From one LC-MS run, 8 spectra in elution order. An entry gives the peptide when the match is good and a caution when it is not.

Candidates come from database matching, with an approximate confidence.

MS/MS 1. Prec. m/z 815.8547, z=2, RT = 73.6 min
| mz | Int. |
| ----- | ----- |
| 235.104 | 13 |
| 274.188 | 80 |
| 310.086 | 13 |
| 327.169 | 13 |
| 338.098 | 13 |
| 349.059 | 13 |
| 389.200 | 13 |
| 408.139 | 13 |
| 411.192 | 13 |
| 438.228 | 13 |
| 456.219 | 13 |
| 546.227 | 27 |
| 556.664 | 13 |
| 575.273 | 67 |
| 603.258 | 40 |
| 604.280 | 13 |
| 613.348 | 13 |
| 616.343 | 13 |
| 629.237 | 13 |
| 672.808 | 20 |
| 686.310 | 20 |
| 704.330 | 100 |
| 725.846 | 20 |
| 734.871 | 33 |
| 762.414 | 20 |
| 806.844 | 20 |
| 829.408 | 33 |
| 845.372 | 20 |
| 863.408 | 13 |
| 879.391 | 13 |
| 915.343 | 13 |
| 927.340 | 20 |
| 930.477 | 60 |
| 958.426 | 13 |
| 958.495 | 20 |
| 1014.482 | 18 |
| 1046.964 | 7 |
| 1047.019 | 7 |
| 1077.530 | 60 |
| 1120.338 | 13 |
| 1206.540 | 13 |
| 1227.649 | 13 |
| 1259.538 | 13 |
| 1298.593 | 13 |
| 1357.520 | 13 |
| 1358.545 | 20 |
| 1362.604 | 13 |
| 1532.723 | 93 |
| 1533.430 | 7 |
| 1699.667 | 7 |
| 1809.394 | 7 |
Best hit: IGS(+79.97)SEM(+15.99)LIEGEDVR - favoured, 65%; or IGSS(+79.97)EM(+15.99)LIEGEDVR - outside chance, 35%
The peaks do not settle the modification site.
Explained peaks for the first candidate: 274.188 y2; 575.273 y5; 704.330 y6; 930.477 y8; 1077.530 y9; 1357.520 b12; 686.310 y6-18; 1362.604 y12-98; 327.169 b4-98; 829.408 b8-98; 1259.538 b12-98; 806.844 precursor-18^2

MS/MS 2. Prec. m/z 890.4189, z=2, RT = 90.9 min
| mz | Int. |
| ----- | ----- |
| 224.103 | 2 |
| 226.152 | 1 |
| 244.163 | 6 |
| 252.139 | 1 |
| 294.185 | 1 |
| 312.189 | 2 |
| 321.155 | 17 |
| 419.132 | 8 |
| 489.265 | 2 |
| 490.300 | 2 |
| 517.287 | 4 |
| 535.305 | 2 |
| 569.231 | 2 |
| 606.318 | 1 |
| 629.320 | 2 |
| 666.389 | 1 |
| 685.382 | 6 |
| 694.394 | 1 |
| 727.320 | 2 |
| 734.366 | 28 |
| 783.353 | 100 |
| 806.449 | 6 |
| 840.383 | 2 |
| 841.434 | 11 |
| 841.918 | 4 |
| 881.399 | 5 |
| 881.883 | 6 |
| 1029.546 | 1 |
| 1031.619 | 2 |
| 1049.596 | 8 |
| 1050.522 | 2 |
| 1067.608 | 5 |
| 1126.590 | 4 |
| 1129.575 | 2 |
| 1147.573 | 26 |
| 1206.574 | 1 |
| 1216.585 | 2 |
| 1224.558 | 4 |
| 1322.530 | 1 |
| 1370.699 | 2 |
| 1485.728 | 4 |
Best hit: LTPPGS(+79.97)PPILSASGT(+79.97)PK - favoured, 65%; or LTPPGS(+79.97)PPILSAS(+79.97)GTPK - outside chance, 15%; or LTPPGS(+79.97)PPILS(+79.97)ASGTPK - outside chance, 15%
The peaks do not settle the modification site.
Explained peaks for the first candidate: 244.163 y2; 569.231 y5; 840.383 y8; 1050.522 y10; 1147.573 y11; 783.353 y15^2; 312.189 b3; 226.152 y2-18; 629.320 y7-98; 1049.596 y11-98; 1129.575 y11-18; 1216.585 y12-98; 734.366 y15-98^2; 841.434 precursor-98^2; 419.132 int PPGS(+79.97)

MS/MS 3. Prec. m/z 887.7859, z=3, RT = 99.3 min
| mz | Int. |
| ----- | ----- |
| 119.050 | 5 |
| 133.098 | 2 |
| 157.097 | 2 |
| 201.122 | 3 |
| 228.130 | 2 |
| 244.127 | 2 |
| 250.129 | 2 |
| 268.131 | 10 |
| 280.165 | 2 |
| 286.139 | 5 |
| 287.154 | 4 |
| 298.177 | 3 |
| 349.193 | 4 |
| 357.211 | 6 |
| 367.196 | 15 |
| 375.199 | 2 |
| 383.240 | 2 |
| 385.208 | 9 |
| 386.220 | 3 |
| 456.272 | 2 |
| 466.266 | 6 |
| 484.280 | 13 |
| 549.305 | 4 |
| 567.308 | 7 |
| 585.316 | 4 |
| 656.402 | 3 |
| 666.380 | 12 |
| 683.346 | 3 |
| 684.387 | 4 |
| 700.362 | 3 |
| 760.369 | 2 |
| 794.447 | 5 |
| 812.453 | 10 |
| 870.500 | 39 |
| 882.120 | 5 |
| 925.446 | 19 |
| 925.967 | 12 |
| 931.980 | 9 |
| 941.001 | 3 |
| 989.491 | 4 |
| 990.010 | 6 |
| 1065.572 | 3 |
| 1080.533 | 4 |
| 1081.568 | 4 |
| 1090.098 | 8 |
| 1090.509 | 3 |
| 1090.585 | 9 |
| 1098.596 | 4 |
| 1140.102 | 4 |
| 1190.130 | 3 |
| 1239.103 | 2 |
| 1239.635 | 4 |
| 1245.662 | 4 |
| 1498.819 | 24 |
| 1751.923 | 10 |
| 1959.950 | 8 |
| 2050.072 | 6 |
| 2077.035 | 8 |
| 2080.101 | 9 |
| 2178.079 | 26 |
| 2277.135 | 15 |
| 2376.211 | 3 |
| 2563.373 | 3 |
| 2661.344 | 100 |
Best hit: SPTVVTVQPSS(+79.97)PRFPISTPTAGAQR - favoured, 80%; or SPTVVTVQPS(+79.97)SPRFPISTPTAGAQR - outside chance, 15%
The peaks do not settle the modification site.
Explained peaks for the first candidate: 700.362 y7; 1098.596 y11; 1245.662 y12; 1498.819 y14; 925.446 y17^2; 989.491 y18^2; 2077.035 y19; 2178.079 y20; 2277.135 y21; 2376.211 y22; 286.139 b3; 385.208 b4; 484.280 b5; 585.316 b6; 684.387 b7; 812.453 b8; 1080.533 b20^2; 683.346 y7-17; 1081.568 y11-17; 1751.923 y17-98; 1959.950 y18-18; 990.010 y19-98^2; 2080.101 y20-98; 1090.098 y21-98^2; 1190.130 y23-98^2; 268.131 b3-18; 367.196 b4-18; 466.266 b5-18; 567.308 b6-18; 666.380 b7-18; 794.447 b8-18; 1065.572 b11-98; 157.097 a2; 357.211 a4; 656.402 a7; 882.120 precursor-17^3; 2661.344 precursor; 201.122 int TV; 280.165 int PTV-18; 298.177 int PTV

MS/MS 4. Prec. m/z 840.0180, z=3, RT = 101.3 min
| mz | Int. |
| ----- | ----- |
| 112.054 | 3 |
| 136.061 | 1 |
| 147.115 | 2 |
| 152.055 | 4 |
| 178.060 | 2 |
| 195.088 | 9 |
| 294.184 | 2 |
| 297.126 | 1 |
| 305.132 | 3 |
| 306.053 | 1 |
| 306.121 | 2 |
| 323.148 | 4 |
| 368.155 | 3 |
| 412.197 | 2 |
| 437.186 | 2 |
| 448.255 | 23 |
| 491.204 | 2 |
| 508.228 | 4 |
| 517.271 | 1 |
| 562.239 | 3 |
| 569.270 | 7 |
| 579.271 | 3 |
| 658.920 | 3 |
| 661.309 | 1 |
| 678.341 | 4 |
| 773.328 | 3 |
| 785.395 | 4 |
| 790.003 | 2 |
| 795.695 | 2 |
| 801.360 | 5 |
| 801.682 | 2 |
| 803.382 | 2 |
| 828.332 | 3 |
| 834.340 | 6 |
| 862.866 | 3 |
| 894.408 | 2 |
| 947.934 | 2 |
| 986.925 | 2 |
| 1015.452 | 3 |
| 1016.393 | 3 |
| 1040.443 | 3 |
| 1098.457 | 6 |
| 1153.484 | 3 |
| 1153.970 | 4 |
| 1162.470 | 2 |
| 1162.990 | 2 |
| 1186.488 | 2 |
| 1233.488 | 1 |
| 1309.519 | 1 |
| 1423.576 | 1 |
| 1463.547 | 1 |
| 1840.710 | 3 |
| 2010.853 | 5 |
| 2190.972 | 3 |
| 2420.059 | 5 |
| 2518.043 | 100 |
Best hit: GHQNAAVSENQNHDDGAASS(+79.97)PGFK - probable, 90%; or GHQNAAVSENQNHDDGAAS(+79.97)SPGFK - outside chance, 5%
The peaks do not settle the modification site.
Mass error: +0.6 ppm
Explained intensity: 74%
Explained peaks for the first candidate: 147.115 y1; 294.184 y2; 448.255 y4; 773.328 y7; 1016.393 y10; 1840.710 y17; 2010.853 y19; 1098.457 y21^2; 1162.470 y22^2; 195.088 b2; 323.148 b3; 437.186 b4; 508.228 b5; 579.271 b6; 678.341 b7; 894.408 b9; 1186.488 b23^2; 517.271 y5-98; 1153.484 y22-18^2; 1153.970 y22-17^2; 305.132 b3-18; 306.121 b3-17; 491.204 b5-17; 562.239 b6-17; 661.309 b7-17; 986.925 b20-98^2; 834.340 precursor-17^3; 2518.043 precursor

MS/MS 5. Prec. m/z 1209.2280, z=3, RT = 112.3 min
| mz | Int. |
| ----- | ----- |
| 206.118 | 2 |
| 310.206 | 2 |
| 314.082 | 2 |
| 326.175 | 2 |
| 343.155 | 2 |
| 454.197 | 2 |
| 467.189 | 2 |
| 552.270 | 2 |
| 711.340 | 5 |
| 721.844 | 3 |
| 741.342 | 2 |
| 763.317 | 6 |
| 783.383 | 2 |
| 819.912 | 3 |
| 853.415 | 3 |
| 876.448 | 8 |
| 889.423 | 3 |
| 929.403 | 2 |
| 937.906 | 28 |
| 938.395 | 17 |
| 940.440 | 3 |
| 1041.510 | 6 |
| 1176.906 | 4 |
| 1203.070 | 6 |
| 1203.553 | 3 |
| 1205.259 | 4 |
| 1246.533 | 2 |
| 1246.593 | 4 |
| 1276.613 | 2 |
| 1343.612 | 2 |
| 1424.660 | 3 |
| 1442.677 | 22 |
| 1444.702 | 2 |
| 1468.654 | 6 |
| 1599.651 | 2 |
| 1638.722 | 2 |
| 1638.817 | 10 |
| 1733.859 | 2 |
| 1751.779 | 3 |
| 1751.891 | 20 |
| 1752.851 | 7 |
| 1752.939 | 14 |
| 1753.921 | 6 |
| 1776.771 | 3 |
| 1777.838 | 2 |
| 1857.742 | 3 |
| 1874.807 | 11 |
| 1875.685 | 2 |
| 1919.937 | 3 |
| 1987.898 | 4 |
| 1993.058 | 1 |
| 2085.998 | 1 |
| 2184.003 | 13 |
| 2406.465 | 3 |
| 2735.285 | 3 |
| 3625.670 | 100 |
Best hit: DNLYEQKPEEPVPVIPAAS(+79.97)PTNDTSAAGSSFASR - probable, 90%
Mass error: +0.0 ppm
Explained intensity: 74%
Explained peaks: 711.340 y7; 853.415 y9; 940.440 y10; 1041.510 y11; 1468.654 y15; 1874.807 y19; 937.906 y19^2; 1987.898 y20; 2184.003 y22; 2735.285 y27; 343.155 b3; 763.317 b6; 1343.612 b11; 1442.677 b12; 721.844 b12^2; 1638.817 b14; 819.912 b14^2; 1751.891 b15; 876.448 b15^2; 1919.937 b17; 1857.742 y19-17; 929.403 y19-17^2; 2085.998 y22-98; 1246.593 y25-17^2; 1424.660 b12-18; 1733.859 b15-18; 1638.722 b31-17^2; 1203.553 precursor-17^3; 3625.670 precursor; 552.270 int PEEPV

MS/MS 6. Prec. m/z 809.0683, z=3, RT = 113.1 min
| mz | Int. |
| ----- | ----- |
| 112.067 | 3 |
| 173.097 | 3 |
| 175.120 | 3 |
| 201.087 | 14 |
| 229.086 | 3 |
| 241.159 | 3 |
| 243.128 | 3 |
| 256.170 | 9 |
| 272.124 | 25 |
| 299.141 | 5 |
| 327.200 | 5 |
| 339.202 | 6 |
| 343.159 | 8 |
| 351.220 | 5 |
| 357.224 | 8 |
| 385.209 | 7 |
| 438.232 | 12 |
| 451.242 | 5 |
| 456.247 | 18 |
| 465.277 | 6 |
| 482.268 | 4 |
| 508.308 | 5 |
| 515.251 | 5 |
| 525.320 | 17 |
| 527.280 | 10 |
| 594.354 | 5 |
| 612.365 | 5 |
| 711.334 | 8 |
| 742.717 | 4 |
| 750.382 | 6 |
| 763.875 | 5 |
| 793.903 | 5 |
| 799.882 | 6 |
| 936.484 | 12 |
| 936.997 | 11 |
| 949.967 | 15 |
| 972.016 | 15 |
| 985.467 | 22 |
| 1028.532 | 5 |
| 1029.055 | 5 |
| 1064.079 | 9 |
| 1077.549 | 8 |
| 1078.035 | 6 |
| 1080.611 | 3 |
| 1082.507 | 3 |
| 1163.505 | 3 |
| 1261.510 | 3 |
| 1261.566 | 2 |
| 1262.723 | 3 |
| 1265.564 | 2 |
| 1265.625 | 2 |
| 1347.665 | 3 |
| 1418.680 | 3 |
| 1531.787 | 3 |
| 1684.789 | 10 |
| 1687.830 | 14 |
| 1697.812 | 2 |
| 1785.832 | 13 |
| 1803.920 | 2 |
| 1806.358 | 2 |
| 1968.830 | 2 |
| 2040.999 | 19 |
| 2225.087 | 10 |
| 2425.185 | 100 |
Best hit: AEALAALTSAFNSSPSSKS(+79.97)PPRR - uncertain, 40%; or AEALAALTSAFNSS(+79.97)PSSKSPPRR - outside chance, 30%; or AEALAALTSAFNSSPSS(+79.97)KSPPRR - outside chance, 10%; or AEALAALTSAFNSSPS(+79.97)SKSPPRR - outside chance, 10%
The peaks do not settle the modification site.
Explained peaks for the first candidate: 175.120 y1; 525.320 y4; 1265.625 y11; 1684.789 y15; 1785.832 y16; 949.967 y17^2; 985.467 y18^2; 2040.999 y19; 1077.549 y20^2; 2225.087 y21; 201.087 b2; 272.124 b3; 385.209 b4; 456.247 b5; 527.280 b6; 508.308 y4-17; 594.354 y5-98; 1080.611 y10-98; 750.382 y14-98^2; 793.903 y15-98^2; 1687.830 y16-98; 936.484 y18-98^2; 972.016 y19-98^2; 1064.079 y21-98^2; 438.232 b5-18; 1028.532 b11-18; 2425.185 precursor

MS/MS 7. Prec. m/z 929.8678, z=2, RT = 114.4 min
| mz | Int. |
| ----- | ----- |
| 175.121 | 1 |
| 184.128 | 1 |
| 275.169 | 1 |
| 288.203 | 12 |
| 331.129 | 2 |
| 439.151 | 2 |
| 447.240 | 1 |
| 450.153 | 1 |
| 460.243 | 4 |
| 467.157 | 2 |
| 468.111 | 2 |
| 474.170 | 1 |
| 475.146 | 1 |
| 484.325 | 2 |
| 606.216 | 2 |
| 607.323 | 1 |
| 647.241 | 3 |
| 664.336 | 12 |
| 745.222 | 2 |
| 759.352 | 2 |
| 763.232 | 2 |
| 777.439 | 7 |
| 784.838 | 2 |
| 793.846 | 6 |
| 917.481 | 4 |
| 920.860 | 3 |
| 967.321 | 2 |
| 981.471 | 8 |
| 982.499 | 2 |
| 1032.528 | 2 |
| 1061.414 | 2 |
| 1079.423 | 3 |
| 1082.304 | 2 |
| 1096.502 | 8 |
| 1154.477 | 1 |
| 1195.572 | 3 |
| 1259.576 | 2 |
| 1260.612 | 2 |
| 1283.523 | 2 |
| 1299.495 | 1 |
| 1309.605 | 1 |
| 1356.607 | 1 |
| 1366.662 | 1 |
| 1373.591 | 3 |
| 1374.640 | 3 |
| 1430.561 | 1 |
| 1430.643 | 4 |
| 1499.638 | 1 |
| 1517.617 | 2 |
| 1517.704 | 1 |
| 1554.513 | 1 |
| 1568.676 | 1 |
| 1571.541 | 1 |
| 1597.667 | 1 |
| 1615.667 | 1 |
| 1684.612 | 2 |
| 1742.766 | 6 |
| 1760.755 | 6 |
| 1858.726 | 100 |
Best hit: SSS(+79.97)SGNYDGM(+15.99)LGFGDLR - uncertain, 40%; or SSSS(+79.97)GNYDGM(+15.99)LGFGDLR - uncertain, 40%; or SS(+79.97)SSGNYDGM(+15.99)LGFGDLR - outside chance, 10%; or S(+79.97)SSSGNYDGM(+15.99)LGFGDLR - outside chance, 5%
The peaks do not settle the modification site.
Explained peaks for the first candidate: 175.121 y1; 288.203 y2; 460.243 y4; 607.323 y5; 664.336 y6; 777.439 y7; 981.471 y9; 1096.502 y10; 1259.576 y11; 1373.591 y12; 1430.643 y13; 759.352 y14^2; 763.232 b7; 1082.304 b10; 1571.541 b15; 1684.612 b16; 917.481 y9-64; 1195.572 y11-64; 1356.607 y12-17; 1499.638 y14-18; 793.846 y15-98^2; 331.129 b4-98; 468.111 b5-18; 745.222 b7-18; 1554.513 b15-17; 920.860 precursor-18^2; 1858.726 precursor

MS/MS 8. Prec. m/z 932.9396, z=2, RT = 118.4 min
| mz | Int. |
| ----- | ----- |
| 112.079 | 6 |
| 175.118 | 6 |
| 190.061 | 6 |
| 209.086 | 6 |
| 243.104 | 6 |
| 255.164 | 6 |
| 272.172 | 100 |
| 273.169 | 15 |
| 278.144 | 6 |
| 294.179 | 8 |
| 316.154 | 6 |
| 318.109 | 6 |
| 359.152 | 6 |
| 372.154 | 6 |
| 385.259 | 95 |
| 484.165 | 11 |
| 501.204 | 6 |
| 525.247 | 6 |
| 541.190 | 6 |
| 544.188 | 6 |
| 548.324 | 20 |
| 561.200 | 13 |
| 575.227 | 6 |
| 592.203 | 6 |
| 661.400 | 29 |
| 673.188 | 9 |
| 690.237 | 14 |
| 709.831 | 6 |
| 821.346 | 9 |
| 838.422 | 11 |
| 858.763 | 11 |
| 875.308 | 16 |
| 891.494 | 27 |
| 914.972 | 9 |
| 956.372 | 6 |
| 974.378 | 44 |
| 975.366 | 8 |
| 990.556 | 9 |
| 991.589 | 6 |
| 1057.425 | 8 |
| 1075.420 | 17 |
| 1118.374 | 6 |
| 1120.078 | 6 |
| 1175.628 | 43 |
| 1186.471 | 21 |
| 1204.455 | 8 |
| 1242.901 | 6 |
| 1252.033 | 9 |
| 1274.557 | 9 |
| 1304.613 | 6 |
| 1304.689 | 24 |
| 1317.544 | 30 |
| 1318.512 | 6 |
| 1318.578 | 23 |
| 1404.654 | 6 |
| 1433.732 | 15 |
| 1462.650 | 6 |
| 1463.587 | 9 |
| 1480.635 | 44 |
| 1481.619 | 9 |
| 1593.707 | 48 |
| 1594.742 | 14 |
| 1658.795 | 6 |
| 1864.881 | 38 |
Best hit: (+42.01)-M(+15.99)QNEEGQVTELYIPR - secure, 99%
Mass error: -1.4 ppm
Explained intensity: 67%
Explained peaks: 175.118 y1; 272.172 y2; 385.259 y3; 548.324 y4; 661.400 y5; 891.494 y7; 990.556 y8; 1175.628 y10; 1304.689 y11; 1433.732 y12; 838.422 y14^2; 318.109 b2; 561.200 b4; 690.237 b5; 875.308 b7; 974.378 b8; 1075.420 b9; 1204.455 b10; 1317.544 b11; 1480.635 b12; 1593.707 b13; 1658.795 y14-17; 956.372 b8-18; 1057.425 b9-18; 1186.471 b10-18; 1463.587 b12-17

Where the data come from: Sample: Arabidopsis thaliana. The study examines how the Raf-like kinases Raf36 and Raf22, which act downstream of SnRK2 kinases, shape abscisic acid (ABA) signalling in Arabidopsis. Phosphoproteomes of wild-type and raf22raf36-1 double mutant plants were compared to find proteins phosphorylated downstream of these kinases. Protease: trypsin. What were the spectra measured on? TripleTOF 5600.